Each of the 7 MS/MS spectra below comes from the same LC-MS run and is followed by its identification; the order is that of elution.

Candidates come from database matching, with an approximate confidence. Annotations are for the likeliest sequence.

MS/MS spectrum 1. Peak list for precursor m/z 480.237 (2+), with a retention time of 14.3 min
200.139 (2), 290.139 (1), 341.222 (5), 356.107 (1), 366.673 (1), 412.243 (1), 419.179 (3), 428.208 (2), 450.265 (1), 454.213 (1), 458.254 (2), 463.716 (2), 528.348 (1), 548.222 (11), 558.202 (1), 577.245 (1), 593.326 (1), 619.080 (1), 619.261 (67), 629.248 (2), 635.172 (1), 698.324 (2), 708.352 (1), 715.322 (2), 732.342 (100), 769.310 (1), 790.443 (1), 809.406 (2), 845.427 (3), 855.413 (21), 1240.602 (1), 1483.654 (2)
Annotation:
y2	290.139
y3	419.179
y4	548.222
y5	619.261
y6	732.342
y6++	366.673
y7	845.427
b4	412.243
y6-NH3	715.322
a2	200.139
Top candidate: NLLAEEDR
Confidence: 99%

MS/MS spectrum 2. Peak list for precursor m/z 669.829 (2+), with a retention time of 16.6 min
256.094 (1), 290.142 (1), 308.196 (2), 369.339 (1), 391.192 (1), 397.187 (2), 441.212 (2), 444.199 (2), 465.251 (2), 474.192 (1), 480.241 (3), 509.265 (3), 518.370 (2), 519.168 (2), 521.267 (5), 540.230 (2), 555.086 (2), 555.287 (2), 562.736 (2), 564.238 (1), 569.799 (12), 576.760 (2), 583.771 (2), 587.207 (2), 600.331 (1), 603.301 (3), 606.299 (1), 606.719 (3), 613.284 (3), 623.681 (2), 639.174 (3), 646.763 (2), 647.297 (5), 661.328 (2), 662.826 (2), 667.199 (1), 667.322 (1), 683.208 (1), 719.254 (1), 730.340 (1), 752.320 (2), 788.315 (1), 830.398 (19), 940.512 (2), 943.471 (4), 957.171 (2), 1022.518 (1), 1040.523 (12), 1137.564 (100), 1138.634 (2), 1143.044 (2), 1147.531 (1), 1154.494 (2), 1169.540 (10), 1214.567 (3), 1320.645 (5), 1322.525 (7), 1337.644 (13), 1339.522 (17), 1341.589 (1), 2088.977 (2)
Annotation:
y2	290.142
y3	391.192
y9	943.471
y10	1040.523
b5	509.265
y10-H2O	1022.518
Top candidate: NSPPLPSPSATDR
Confidence: 90%

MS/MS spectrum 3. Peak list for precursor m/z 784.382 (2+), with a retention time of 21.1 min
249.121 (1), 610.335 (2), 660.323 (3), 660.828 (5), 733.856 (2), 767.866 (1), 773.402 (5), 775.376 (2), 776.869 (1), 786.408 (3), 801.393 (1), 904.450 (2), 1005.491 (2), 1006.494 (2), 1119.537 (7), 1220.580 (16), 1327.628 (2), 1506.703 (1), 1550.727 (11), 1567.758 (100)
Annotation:
y5	610.335
y6	773.402
y7	904.450
y8	1005.491
y9	1119.537
y10	1220.580
y11++	660.323
y12++	733.856
b2	249.121
precursor-H2O++	775.376
precursor	1567.758
y8 iso1	1006.494
Top candidate: TFVTNTMYHNALR
Confidence: 99%

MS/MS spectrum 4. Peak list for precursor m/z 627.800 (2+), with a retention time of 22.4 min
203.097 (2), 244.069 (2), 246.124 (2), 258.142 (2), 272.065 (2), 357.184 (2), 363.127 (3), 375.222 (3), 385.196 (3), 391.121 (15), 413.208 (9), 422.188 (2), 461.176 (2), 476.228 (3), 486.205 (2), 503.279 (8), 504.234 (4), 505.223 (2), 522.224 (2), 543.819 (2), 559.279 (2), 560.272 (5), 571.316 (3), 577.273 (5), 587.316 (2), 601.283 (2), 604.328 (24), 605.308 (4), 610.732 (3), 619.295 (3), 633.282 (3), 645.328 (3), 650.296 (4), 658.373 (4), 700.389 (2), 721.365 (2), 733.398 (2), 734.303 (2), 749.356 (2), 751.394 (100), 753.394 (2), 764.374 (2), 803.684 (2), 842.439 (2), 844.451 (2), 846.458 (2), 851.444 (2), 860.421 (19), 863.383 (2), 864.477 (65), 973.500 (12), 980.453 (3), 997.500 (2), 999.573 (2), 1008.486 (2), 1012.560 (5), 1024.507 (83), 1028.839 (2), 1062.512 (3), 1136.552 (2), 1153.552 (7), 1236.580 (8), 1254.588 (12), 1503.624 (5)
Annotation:
y3	375.222
y4	503.279
y5	604.328
y6	751.394
y7	864.477
y8	1024.507
y9	1153.552
y9++	577.273
y2-H2O	258.142
a3	363.127
precursor	1254.588
Top candidate: TEC[Carbamidomethyl]IFTQVEK
Confidence: 99%

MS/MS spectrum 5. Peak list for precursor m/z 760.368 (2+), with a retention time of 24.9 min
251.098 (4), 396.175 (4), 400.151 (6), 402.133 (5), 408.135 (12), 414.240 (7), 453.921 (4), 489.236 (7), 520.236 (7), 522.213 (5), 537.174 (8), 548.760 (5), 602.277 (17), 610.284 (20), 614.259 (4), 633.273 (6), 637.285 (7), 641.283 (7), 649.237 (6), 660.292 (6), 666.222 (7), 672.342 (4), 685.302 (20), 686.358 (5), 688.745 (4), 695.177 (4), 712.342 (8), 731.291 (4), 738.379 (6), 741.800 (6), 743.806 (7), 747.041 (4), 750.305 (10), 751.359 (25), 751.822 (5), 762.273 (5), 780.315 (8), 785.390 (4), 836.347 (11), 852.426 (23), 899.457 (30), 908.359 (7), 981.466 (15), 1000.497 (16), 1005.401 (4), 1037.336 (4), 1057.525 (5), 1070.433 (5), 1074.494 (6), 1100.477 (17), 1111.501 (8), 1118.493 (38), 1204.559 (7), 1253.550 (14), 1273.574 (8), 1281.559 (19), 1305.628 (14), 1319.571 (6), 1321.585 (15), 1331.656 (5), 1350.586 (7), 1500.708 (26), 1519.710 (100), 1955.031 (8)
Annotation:
y4	414.240
y6	672.342
y9	899.457
y10	1000.497
y11	1057.525
y13	1305.628
b5	520.236
b7-H2O	660.292
precursor-H2O++	751.359
Top candidate: VDTFGTGGLEEPAAR
Confidence: 90%

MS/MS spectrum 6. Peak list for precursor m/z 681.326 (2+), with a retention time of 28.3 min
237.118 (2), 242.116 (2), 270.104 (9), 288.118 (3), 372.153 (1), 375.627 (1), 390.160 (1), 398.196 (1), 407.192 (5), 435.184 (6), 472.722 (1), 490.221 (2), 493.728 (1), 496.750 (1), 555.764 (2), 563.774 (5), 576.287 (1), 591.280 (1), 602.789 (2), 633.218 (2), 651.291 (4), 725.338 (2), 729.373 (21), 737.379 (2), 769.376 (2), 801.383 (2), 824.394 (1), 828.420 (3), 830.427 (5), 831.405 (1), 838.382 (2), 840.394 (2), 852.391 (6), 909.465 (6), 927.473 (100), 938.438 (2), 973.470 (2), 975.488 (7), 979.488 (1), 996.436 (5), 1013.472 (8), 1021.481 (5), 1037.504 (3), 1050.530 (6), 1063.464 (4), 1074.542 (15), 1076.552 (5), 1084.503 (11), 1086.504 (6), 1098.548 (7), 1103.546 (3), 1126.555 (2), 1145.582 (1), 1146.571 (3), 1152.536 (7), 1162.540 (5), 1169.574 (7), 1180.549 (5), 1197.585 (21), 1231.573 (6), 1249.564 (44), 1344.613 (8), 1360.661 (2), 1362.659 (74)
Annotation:
y6	729.373
y7	830.427
y8	927.473
y9	1074.542
y10	1145.582
b3	288.118
b4	435.184
b10	1086.504
y8-H2O	909.465
b3-H2O	270.104
a4	407.192
Top candidate: DTAFPTPQLDEK
Confidence: 99%

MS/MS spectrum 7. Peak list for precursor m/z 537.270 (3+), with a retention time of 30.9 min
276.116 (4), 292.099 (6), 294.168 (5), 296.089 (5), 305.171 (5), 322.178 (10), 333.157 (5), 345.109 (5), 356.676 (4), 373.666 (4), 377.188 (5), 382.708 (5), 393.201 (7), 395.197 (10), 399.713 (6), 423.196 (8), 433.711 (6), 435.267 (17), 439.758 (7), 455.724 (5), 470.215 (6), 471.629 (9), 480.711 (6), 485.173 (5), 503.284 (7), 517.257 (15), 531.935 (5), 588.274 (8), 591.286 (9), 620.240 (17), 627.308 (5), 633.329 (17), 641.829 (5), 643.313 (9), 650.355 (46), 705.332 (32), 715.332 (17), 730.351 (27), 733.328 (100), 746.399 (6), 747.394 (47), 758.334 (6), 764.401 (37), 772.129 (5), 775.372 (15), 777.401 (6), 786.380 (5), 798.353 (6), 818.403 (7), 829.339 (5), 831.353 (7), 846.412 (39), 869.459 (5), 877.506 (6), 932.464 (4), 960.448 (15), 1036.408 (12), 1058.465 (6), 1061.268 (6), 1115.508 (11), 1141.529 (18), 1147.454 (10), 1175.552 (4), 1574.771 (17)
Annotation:
y3	435.267
y5	650.355
y6	764.401
y6++	382.708
y7	877.506
b5	620.240
b6	733.328
b7	846.412
b8	960.448
b10	1175.552
b10++	588.274
y5-NH3	633.329
y6-H2O	746.399
y11-NH3++	641.829
b6-H2O	715.332
a6	705.332
a8	932.464
int HDGL	423.196
Top candidate: YFHDGLINNTIFR
Confidence: 90%

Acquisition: The sample under study is from Periconia digitata. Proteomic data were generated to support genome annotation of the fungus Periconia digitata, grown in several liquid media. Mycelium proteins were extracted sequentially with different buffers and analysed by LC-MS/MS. The sample: strain: Y3 (CNCM I-4278); material: mycelium. Digestion of the proteins employed trypsin. The mass spectrometer was timsTOF Pro.